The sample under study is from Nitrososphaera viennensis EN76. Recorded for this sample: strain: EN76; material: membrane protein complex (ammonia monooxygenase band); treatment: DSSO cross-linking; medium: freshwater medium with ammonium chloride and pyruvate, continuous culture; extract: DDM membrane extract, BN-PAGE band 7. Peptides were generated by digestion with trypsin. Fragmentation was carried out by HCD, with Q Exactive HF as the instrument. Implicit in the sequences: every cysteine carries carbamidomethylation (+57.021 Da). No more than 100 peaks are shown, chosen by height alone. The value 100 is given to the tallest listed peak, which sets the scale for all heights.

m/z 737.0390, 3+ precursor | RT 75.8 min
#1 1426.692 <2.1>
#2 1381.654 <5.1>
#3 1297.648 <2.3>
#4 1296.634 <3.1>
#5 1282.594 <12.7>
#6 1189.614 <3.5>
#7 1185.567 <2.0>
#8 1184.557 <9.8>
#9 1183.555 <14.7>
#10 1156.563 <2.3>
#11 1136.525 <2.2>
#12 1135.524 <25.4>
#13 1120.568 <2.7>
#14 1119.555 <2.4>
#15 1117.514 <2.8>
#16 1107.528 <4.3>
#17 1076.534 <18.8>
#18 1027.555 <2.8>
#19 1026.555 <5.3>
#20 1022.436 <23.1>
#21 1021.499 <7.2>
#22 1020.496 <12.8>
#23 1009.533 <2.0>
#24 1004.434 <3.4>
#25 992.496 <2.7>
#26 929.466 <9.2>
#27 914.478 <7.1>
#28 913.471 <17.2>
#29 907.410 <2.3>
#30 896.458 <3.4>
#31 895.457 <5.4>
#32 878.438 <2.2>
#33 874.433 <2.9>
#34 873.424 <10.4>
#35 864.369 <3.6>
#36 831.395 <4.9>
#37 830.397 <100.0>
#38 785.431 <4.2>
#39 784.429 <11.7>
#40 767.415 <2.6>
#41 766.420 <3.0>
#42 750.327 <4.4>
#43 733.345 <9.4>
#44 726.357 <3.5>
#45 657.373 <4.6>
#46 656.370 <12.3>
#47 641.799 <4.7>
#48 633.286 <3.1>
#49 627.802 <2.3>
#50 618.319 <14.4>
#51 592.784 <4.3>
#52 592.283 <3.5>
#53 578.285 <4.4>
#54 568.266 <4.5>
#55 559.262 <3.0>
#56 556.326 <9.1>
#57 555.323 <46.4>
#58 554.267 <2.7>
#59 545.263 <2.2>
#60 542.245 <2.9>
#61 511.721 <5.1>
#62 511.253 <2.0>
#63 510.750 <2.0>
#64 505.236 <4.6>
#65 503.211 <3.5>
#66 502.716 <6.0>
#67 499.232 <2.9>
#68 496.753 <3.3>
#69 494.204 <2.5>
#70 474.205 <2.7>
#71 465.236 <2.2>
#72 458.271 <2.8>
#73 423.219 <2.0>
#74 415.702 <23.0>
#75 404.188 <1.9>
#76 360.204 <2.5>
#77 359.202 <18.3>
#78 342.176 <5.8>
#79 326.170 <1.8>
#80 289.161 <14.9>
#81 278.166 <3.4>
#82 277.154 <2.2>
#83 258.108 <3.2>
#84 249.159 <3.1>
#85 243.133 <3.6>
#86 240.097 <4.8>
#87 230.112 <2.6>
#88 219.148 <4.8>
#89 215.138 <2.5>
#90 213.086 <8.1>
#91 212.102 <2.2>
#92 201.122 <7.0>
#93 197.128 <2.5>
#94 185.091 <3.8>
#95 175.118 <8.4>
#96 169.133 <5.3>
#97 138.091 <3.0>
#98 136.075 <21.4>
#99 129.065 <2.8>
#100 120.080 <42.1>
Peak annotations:
mz,ion
175.118,y1
359.202,y3
458.271,y4
555.323,y5
278.166,y5^2
656.370,y6
784.429,y7
913.471,y8
1026.555,y9
1189.614,y10
215.138,b2
499.232,b4
726.357,b6
873.424,b7
1020.496,b8
510.750,b8^2
1183.555,b9
592.283,b9^2
1296.634,b10
342.176,y3-17
766.420,y7-18
895.457,y8-18
1009.533,y9-17
197.128,b2-18
1119.555,b9-64
992.496,a8
120.080,immonium F
136.075,immonium Y
360.204,y3 M+1
511.253,b8^2 M+1
556.326,y5 M+1
592.784,b9^2 M+1
657.373,y6 M+1
785.431,y7 M+1
874.433,b7 M+1
896.458,y8-18 M+1
914.478,y8 M+1
1021.499,b8 M+1
1027.555,y9 M+1
1120.568,b9-64 M+1
1184.557,b9 M+1
1185.567,b9 M+2
1297.648,b10 M+1
Match: ITM(ox)HLNFFYIEQTPVPSR (confidence 0.99)
PTMs: oxidation on M3; Molecular formula: C102H153N25O28S; Calculated monoisotopic mass: 2208.1038 Da; Mass error: -3.9 ppm; Bonds covered: 13 of 17; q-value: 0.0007; Protein: site-specific DNA-methyltransferase (adenine-specific) (NVIE_009150, A0A060HIJ7); Location: 1250-1267; Neutral mass: 2208.095 Da; Order taken from the database: I1-T2, M3-H4, L5-N6, P16-S17